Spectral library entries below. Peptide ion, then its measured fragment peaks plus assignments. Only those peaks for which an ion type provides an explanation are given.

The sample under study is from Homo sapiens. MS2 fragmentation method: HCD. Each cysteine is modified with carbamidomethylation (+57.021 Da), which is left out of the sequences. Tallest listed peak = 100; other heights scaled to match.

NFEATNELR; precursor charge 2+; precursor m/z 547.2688
832.415 ... 100 y(7)
703.373 ... 77 y(6)
234.123 ... 71 a(2)
632.335 ... 36 y(5)
120.081 ... 31 imm F
262.119 ... 27 b(2)
391.161 ... 17 b(3)
288.202 ... 15 y(2)
814.401 ... 14 y(7)-18
531.289 ... 12 y(4)
175.119 ... 11 y(1)
245.093 ... 11 b(2)-17
277.117 ... 7 internal-FE
685.362 ... 5 y(6)-18
374.134 ... 5 b(3)-17
249.122 ... 5 internal-FE-28
271.176 ... 2 y(2)-17
417.243 ... 1 y(3)
373.149 ... 1 b(3)-18
Conf.: 99%

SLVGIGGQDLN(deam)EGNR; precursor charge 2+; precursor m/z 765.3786
1060.465 ... 100 y(10)
201.123 ... 36 b(2)
1230.571 ... 34 y(12)
173.128 ... 32 a(2)
1003.445 ... 26 y(9)
703.334 ... 16 y(6)
357.213 ... 15 b(4)
475.226 ... 14 y(4)
665.327 ... 12 y(13)^2
818.371 ... 12 y(7)
590.250 ... 12 y(5)
175.119 ... 12 y(1)
1173.551 ... 9 y(11)
339.203 ... 8 b(4)-18
1329.631 ... 7 y(13)
756.864 ... 6 p-17^2
946.427 ... 6 y(8)
300.192 ... 6 b(3)
228.134 ... 3 internal-GIG
Conf.: 98%